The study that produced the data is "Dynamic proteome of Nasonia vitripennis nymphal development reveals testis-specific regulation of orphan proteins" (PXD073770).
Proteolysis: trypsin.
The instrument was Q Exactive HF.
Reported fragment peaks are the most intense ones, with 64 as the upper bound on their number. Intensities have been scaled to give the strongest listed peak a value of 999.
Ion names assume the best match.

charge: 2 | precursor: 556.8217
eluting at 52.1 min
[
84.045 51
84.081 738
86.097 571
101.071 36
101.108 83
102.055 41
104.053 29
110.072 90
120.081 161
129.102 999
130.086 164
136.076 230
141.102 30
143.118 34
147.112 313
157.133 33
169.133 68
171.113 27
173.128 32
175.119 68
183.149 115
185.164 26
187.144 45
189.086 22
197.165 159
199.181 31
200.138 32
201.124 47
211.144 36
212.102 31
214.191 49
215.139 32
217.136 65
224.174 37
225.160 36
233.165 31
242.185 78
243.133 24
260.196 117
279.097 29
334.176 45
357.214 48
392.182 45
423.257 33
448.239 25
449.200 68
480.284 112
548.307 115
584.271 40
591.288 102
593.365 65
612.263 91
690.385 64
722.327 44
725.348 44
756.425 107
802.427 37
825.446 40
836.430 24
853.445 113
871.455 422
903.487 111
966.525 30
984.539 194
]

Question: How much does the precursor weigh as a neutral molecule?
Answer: Taking the proton mass 1.00728 off the m/z and then multiplying by 2 gives 1111.629 Da.

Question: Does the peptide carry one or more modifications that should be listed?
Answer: None to report.

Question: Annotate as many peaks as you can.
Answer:
y1 +K 147.112
y2 +I 260.196
y3 +Y 423.257
y4 +G 480.284
y5 +L 593.365
y6 +Y 756.425
y7 +D 871.455
y8 +I 984.539
b2 +KI 242.185
b3 +D 357.214
b6 +YLG 690.385
b7 +Y 853.445
b8 +I 966.525
y1-H2O 129.102
y1-NH3 130.086
b2-H2O 224.174
b2-NH3 225.160
b7-NH3 836.430
a1 101.108
a2 214.191
a7 825.446
precursor-NH3 2+ 548.307
int(LG-CO) 143.118
int(LG) 171.113
int(DY) 279.097
int(YLG) 334.176
int(IDY) 392.182
int(DYLG) 449.200
immonium K-NH3 84.081
immonium L/I 86.097
immonium Y 136.076

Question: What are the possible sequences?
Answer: KIDYLGYIK (very strong, 99%)

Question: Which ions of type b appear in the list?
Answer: b2, b3, b6, b7 and b8.

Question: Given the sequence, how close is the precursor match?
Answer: Compared with the calculated m/z (556.8211), the error amounts to +1.0 ppm.

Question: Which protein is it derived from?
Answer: EndoU domain-containing protein (100123127, A0A7M7TAS4), residues 560 to 568.